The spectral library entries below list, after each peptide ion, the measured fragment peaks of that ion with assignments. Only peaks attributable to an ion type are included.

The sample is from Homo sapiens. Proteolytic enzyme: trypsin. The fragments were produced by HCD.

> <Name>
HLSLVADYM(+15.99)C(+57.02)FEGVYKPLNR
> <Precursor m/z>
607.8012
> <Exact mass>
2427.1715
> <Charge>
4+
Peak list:
175.119[15.5] y1
187.071[9.7] internal-AD
201.123[9.1] internal-LS
217.134[6.6] b4-H2O²⁺
223.155[19.7] a2
250.153[8.1] y4²⁺
251.150[46.5] b2
280.110[20.7] internal-C(+57.02)F-CO
286.139[6.8] internal-VAD
292.165[9.0] internal-YK
308.072[8.4] internal-M(+15.99)C(+57.02)
308.106[7.9] internal-C(+57.02)F
338.181[13.7] b3
433.256[19.0] b4-H2O
437.147[7.1] internal-C(+57.02)FE
451.266[32.8] b4
473.775[10.8] y8²⁺
482.273[7.0] y4-NH3
499.299[100.0] y4
522.338[10.7] a5
538.300[13.1] y9²⁺
550.335[58.4] b5
564.933[8.1] y13³⁺
611.832[19.4] y10²⁺
621.375[19.1] b6
627.393[21.9] y5
683.336[7.6] y11-NH3²⁺
691.846[59.5] y11²⁺
733.364[9.3] y12-CH4SO²⁺
736.397[72.4] b7
765.365[24.4] y12²⁺
790.454[44.8] y6
899.465[19.8] b8
946.547[30.5] y8
1075.595[14.7] y9
1222.662[9.5] y10
END
Estimated confidence: confident, 99%